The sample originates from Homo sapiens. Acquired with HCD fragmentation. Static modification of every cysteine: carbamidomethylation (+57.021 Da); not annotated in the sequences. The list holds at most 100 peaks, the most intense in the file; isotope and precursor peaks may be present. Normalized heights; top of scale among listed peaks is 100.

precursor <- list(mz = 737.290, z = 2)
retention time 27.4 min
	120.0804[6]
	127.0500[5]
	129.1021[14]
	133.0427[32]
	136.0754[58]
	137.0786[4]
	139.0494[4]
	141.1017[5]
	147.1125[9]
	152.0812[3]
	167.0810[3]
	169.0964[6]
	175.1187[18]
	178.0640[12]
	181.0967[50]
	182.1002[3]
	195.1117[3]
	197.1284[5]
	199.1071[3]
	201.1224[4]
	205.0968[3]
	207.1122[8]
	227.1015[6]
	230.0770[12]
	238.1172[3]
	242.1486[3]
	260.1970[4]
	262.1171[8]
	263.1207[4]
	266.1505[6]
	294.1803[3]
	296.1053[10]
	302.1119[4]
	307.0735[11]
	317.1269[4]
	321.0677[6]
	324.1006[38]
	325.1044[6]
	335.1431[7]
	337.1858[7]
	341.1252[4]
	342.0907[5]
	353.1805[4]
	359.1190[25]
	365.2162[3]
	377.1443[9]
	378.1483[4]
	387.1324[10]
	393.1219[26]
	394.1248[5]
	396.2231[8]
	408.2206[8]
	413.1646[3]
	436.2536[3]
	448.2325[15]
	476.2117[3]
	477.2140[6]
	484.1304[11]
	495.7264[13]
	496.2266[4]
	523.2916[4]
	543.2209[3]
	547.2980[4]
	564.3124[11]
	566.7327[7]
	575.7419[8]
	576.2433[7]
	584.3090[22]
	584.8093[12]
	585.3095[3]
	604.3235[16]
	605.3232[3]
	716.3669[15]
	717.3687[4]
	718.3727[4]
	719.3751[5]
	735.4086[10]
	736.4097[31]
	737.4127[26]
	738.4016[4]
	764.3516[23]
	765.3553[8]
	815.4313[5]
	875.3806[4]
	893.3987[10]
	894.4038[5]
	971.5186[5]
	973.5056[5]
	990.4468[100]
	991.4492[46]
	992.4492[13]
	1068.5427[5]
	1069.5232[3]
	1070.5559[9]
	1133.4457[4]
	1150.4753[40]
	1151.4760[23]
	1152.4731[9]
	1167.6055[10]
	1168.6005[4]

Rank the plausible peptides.
YCCPECGVLCR
P(correct): 0.99

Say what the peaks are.
C(cam) immonium: 133.0427
Y immonium: 136.0754
Y immonium M+1: 137.0786
y1: 175.1187
int PE-CO: 199.1071
int PE: 227.1015
a2: 296.1053
int CGV: 317.1269
int CC: 321.0677
b2: 324.1006
b2 M+1: 325.1044
int CPE: 387.1324
y3: 448.2325
b3: 484.1304
y8++: 495.7264
y8++ M+1: 496.2266
int PECGV: 543.2209
y4: 547.2980
y9-H2O++: 566.7327
y9++: 575.7419
y9++ M+1: 576.2433
y5: 604.3235
y5 M+1: 605.3232
y6: 764.3516
y6 M+1: 765.3553
y7-H2O: 875.3806
y7: 893.3987
y7 M+1: 894.4038
y8: 990.4468
y8 M+1: 991.4492
y8 M+2: 992.4492
y9-NH3: 1133.4457
y9: 1150.4753
y9 M+1: 1151.4760
y9 M+2: 1152.4731

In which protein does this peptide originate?
Zinc finger protein 592 (ZNF592, Q92610), residues 768 to 778.